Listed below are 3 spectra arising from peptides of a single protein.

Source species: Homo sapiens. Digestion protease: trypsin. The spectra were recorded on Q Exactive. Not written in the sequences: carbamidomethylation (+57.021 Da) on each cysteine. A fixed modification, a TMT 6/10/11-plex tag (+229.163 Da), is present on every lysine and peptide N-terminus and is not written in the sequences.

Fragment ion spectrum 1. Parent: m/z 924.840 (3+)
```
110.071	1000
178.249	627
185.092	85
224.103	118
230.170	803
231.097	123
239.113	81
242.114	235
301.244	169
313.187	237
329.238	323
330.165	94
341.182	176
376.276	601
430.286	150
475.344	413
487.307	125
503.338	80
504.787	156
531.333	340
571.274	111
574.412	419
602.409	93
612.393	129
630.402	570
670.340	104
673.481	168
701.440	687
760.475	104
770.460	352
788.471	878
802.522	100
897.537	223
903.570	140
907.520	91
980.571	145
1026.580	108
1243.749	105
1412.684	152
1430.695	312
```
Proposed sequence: VTTVASHTSDSDVPSGVTEVVVK (99%)
Peak labels:
110.071	imm. H
788.471	b6
230.170	whole tag
701.440	b5
376.276	y1
630.402	b4
574.412	y3
475.344	y2
770.460	b6-H2O
531.333	b3
329.238	b1
1430.695	b12
242.114	internal PSG
341.182	internal VPSG
301.244	a1
673.481	y4
504.787	b8-H2O++
1412.684	b12-H2O
430.286	b2
903.570	y6
612.393	b4-H2O
231.097	internal TE
224.103	internal PSG-H2O
571.274	internal PSGVTE
1026.580	b8
1243.749	y10
760.475	a6
802.522	y5
330.165	internal VTE
602.409	a4
907.520	b7-H2O
185.092	internal PS
239.113	internal HT
503.338	a3

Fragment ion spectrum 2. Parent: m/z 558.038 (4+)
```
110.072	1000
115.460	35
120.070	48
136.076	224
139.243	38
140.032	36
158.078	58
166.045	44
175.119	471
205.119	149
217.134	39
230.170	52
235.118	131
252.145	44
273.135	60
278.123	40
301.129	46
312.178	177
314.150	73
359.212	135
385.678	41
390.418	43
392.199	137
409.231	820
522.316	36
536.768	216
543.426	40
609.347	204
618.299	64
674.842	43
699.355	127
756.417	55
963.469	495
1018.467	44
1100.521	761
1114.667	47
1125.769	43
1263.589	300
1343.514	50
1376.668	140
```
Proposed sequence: EPQDTYHYLPFSLPHR (99%)
Peak labels:
110.072	imm. H
409.231	y3
1100.521	b7
963.469	b6
175.119	y1
1263.589	b8
136.076	imm. Y
609.347	y5
312.178	y2
205.119	y3++
1376.668	b9
359.212	b1
235.118	internal PH
699.355	b4
273.135	internal YH-CO
756.417	y6
230.170	whole tag
301.129	internal YH
522.316	y4

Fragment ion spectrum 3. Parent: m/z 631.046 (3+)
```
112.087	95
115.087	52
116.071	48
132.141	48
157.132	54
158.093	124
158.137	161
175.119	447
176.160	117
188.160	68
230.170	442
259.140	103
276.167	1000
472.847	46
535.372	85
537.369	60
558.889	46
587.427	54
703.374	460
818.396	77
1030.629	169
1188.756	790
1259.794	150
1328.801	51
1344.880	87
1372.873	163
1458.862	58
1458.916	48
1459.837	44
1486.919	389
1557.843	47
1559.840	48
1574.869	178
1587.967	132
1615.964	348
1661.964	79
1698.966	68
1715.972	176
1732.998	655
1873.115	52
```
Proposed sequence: KKEDALNETR (99%)
Peak labels:
276.167	y2
1188.756	b4
703.374	y6
175.119	y1
230.170	whole tag
1486.919	b7
1615.964	b8
1372.873	b6
1259.794	b5
1587.967	a8
158.093	y1-NH3
259.140	y2-NH3
112.087	imm. R-NH3
1344.880	a6
818.396	y7
537.369	b3++
587.427	b1
472.847	b2++

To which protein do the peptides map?
Clusterin (CLU, P10909).

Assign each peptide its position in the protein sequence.
KKEDALNETR (80-89), EPQDTYHYLPFSLPHR (199-214), VTTVASHTSDSDVPSGVTEVVVK (386-408).

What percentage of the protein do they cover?
Sequence coverage is 11% (49 of 449 residues).